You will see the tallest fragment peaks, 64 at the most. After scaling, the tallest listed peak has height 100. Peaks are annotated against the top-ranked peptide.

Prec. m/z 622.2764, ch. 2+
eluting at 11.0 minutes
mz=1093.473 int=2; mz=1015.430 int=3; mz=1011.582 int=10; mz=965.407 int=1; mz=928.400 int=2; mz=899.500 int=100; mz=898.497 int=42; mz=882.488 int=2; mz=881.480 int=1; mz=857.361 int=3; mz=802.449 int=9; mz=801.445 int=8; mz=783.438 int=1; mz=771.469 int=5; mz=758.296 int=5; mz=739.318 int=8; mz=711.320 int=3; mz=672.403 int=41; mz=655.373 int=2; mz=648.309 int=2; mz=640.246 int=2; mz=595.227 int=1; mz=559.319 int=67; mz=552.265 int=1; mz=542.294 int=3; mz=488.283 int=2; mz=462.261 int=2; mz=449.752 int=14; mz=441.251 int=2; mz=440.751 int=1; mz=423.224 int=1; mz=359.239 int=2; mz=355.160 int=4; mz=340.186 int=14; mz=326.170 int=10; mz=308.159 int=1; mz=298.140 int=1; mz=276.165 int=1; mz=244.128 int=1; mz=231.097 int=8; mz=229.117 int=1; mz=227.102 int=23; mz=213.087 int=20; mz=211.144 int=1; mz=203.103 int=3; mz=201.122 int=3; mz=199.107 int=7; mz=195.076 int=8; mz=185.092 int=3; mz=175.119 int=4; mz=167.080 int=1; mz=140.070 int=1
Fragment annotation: y1 (175.12), y4 (595.23), y5 (758.30), y6 (857.36), y7 (928.40), y8 (1015.43), b2 (229.12), b3-H2O (298.14), a2 (201.12)
First choice: DLSAVYEMC[+57.0215]R 90%
Chemical formula: C51H82N14O18S2
Error: +0.8 ppm
Backbone bonds with an ion: 6 of 9
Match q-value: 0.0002
Measured neutral mass: 1242.538 Da
Probable second peptide in the scan: INHDC[+57.0215]VPEQVIAEAIR, charge 3, m/z 621.98; its peaks: y3 (359.24), y4 (488.28), y5 (559.32), b5 (640.25), y6 (672.40), b6 (739.32), y7 (771.47), b8 (965.41), b9 (1093.47)

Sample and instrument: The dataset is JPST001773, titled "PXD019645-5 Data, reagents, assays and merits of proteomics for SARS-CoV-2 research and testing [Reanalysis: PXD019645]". Digested with trypsin. Spectra were acquired on Orbitrap Fusion Lumos.